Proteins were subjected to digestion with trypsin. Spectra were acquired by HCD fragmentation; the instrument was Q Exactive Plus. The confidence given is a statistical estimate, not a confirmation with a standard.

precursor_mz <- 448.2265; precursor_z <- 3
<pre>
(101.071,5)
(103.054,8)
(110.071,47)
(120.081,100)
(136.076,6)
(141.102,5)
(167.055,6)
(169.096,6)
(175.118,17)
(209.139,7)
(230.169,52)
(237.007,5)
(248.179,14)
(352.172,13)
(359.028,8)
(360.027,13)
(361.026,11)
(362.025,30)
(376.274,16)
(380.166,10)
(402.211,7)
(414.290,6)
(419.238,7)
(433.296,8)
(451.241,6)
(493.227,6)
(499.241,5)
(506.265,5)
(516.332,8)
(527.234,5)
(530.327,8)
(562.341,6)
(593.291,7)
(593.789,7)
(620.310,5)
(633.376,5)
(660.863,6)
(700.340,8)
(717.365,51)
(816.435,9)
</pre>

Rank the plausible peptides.
FGGQHVPNSPFR [99%]

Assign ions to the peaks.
{"y1 +R": 175.118, "y3 +PF": 419.238, "y4 +S": 506.265, "y5 +N": 620.310, "y6 +P": 717.365, "y7 +V": 816.435, "b5": 527.234, "y3-NH3": 402.211, "y6-NH3": 700.340, "a5": 499.241, "internal GGQH": 380.166, "immonium Q": 101.071, "immonium H": 110.071, "immonium F": 120.081}

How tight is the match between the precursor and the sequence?
The expected m/z is 448.2265, making the error -0.1 ppm.